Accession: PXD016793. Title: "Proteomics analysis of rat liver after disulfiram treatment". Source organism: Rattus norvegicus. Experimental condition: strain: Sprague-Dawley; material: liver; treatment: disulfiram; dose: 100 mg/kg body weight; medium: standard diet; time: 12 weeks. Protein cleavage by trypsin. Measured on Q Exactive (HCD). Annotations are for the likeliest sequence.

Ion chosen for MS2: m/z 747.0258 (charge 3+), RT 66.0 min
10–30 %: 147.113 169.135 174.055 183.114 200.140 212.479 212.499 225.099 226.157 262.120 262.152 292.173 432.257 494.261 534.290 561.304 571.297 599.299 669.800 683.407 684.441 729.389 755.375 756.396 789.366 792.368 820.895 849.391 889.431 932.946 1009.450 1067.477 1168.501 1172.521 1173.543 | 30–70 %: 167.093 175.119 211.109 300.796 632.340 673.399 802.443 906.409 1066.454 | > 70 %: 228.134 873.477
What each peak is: y1 +R 175.119; y6 673.399; y7 +E 802.443; y8 +A 873.477; y9^2 +H[Carbamidomethyl] 534.290; y13^2 792.368; y14^2 +G 820.895; y15^2 +H 889.431; y16^2 +S 932.946; b2 +LN 228.134; b5 +FSH 599.299; b9 1009.450; b10 +Y 1172.521; b2-17 211.109; a2 200.140; a5 571.297; internal-SH 225.099; internal-NF 262.120
Top hit: LNFSHGSHEYH[Carbamidomethyl]AESIANIR, 90%
Mods: carbamidomethylation on H11 | Precursor mass error: -0.5 ppm | Share of listed intensity explained: 49% | Protein: Pyruvate kinase PKLR (Pklr, P12928) | Organism: Rattus norvegicus | Precursor neutral mass: 2238.056 Da | Residues whose order the peaks leave open: L1-N2, S7-E9, S14-I18